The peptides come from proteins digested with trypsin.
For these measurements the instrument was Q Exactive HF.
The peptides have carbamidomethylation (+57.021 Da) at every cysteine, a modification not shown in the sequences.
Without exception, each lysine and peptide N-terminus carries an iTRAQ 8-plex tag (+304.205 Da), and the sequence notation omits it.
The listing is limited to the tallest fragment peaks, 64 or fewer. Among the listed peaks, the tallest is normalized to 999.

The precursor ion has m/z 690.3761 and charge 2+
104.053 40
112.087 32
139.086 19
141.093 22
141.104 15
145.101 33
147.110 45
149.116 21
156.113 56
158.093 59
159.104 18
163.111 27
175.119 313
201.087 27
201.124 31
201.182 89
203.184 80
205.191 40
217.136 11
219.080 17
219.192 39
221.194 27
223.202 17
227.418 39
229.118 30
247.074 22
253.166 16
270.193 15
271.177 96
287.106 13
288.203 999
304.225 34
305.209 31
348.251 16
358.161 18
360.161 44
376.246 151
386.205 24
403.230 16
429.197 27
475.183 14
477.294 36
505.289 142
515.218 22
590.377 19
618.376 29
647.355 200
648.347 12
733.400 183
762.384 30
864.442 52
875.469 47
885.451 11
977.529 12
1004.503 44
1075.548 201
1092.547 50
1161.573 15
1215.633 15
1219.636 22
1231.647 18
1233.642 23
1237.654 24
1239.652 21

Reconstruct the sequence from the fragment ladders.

From precursor m/z 690.3761 and charge 2+, the neutral mass comes to 1378.738 Da.

y series, reading in from the C-terminus, initial value water plus a proton (19.018):
y1 175.119: +156.101 = R
y2 288.203: +113.084 = L/I
y3 403.230: +115.027 = D
y5 647.355: +244.125 = maybe F + P, or L/I + M; order not shown
y6 762.384: +115.029 = D
y7 875.469: +113.085 = L/I
y8 1004.503: +129.034 = E
Delta mass, final y ion to intact peptide (MH+): 375.24 = A with the terminal +304.21

The b series is read from the N-terminus and starts from a proton (1.007):
b1 376.246: +375.239 = A with the terminal +304.21
b2 505.289: +129.043 = E
b3 618.376: +113.087 = L/I
b4 733.400: +115.024 = D
b5 864.442: +131.042 = M
b6 977.529: +113.087 = L/I
b7 1092.547: +115.018 = D
Last b ion to whole peptide (MH+, less water): 269.19 = maybe L/I + R; order not shown

matched_peptide = AEIDMLDIR; calculated_mass = 1378.743 Da. The mass differences alone cannot distinguish L from I.

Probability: 0.99
Assigned peaks:
  288.203 y(2)
  175.119 y(1)
  647.355 y(5)
  733.400 b(4)
  376.246 b(1)
  505.289 b(2)
  271.177 y(2)-NH3
  158.093 y(1)-NH3
  864.442 b(5)
  1092.547 b(7)
  875.469 y(7)
  1004.503 y(8)
  360.161 IDM internal
  104.053 imm(M)
  477.294 a(2)
  112.087 imm(R-NH3)
  201.124 ID-CO internal
  229.118 ID internal
  762.384 y(6)
  618.376 b(3)
  386.205 y(3)-NH3
  247.074 DM internal
  590.377 a(3)
  358.161 EID internal
  219.080 DM-CO internal
  348.251 a(1)
  403.230 y(3)
  270.193 y(2)-H2O
  475.183 DMLD internal
  977.529 b(6)